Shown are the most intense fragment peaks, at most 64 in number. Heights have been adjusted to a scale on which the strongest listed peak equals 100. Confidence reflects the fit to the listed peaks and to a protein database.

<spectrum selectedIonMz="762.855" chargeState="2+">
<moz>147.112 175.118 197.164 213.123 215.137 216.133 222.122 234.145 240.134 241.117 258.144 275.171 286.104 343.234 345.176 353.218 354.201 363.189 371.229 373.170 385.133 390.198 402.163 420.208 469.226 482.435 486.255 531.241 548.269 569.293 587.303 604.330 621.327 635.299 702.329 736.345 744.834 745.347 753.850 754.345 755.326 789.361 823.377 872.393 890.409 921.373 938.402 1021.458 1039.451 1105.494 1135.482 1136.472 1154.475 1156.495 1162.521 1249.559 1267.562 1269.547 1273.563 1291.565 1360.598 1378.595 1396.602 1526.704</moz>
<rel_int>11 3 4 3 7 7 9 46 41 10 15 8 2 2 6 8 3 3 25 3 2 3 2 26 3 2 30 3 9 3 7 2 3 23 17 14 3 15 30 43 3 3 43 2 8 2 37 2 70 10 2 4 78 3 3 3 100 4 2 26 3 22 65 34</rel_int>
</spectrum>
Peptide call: KEIDTDSTSQGESK, probability 99%
Calculated monoisotopic mass: 1523.6951 Da | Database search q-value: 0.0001 | Protein match: E3 SUMO-protein ligase RanBP2 (RANBP2, P49792) | Position in protein: 2823-2836 | Order not shown by the fragments: none
Assigned peaks:
147.11,y1+
216.13,y2-H2O+
234.15,y2+
240.13,b2-H2O+
241.12,b2-NH3+
258.14,b2+
343.23,a3+
345.18,y3-H2O+
353.22,b3-H2O+
354.20,b3-NH3+
363.19,y3+
371.23,b3+
402.16,internal SQGE
420.21,y4+
469.23,b4-NH3+
486.26,b4+
531.24,y5-NH3+
548.27,y5+
569.29,b5-H2O+
587.30,b5+
635.30,y6+
702.33,b6+
736.35,y7+
753.85,prec-H2O++
754.35,prec-NH3++
789.36,b7+
823.38,y8+
872.39,b8-H2O+
890.41,b8+
921.37,y9-NH3+
938.40,y9+
1039.45,y10+
1105.49,b10+
1136.47,y11-H2O+
1154.48,y11+
1162.52,b11+
1249.56,y12-H2O+
1267.56,y12+
1273.56,b12-H2O+
1291.57,b12+
1378.60,b13+
1396.60,y13+

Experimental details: organism=Homo sapiens. Experimental condition: strain: HCT116; material: cells; treatment: doxorubicin and biotin; dose: doxorubicin 1 µM; biotin 50 µM; time: 24 h; medium: McCoy's 5A with dialyzed FBS; extract: streptavidin enrichment of biotinylated proteins. The digestion used trypsin. Acquisition instrument: Q Exactive. Multiply charged fragments may be listed at their singly charged m/z, since the data were charge-deconvoluted.